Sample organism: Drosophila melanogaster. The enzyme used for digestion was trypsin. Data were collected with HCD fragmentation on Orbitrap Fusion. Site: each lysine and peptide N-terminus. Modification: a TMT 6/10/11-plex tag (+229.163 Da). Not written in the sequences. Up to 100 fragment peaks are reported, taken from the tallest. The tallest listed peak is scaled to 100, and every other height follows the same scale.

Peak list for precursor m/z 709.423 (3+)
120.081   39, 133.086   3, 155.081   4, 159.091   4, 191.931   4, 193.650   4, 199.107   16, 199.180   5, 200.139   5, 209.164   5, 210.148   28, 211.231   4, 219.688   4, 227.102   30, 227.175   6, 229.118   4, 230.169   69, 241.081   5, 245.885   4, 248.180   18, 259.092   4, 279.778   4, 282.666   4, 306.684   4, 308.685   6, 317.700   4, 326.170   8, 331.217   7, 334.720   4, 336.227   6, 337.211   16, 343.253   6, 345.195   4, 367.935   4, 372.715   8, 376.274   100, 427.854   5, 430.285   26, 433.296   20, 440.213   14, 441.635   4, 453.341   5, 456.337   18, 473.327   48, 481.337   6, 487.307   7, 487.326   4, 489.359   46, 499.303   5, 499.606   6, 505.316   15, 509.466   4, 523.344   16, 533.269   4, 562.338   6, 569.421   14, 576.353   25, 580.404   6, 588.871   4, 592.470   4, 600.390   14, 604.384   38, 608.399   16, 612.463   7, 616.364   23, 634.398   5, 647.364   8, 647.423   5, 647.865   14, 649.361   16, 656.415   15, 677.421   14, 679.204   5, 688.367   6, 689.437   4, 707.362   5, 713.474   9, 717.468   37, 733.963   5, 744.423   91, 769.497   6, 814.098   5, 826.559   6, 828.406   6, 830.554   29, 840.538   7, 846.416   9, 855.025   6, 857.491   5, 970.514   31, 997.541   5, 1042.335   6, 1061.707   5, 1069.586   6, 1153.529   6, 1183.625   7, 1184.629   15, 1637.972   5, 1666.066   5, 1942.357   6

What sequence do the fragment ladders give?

The neutral mass is 2125.247 Da for the 3+ precursor at m/z 709.423.

y series, C-terminal end first, starting from the mass of water plus a proton (19.018):
y1 376.274: +357.256 = K(+229.16)
y2 489.359: +113.085 = L/I
y3 604.384: +115.025 = D
y4 717.468: +113.084 = L/I
y5 830.554: +113.086 = L/I
Subtract the last y ion from the whole peptide (MH+): 1295.70 = an unassigned stretch

Series: b; read from: N-terminus; start: a proton (1.007):
b1 331.217: +330.210 = T with the terminal +229.16
b2 430.285: +99.068 = V
b3 616.364: +186.079 = W
b4 744.423: +128.059 = Q
b6 970.514: +226.091 = a mass that would fit E + P
b7 1069.586: +99.072 = V
b8 1183.625: +114.039 = N

b 1183.625 plus y 830.554 differs from the neutral mass plus two protons by 113.08 = L/I

That gives TVWQ[226.091]VNLLLDLK; these steps do not settle the rest. L = Leu or Ile.

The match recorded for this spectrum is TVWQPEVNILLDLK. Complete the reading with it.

226.091: PE, 226.095 by calculation
Calculated mass 2125.255 Da; observed 2125.247 Da.

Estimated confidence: 99%
Assignments: 159.091 (W immonium); 230.169 (tag ion); 326.170 (internal-PEV); 331.217 (b_1); 376.274 (y_1); 430.285 (b_2); 440.213 (internal-PEVN); 489.359 (y_2); 604.384 (y_3); 616.364 (b_3); 634.398 (y_9-18^2+); 717.468 (y_4); 744.423 (b_4); 830.554 (y_5); 970.514 (b_6); 1069.586 (b_7); 1183.625 (b_8)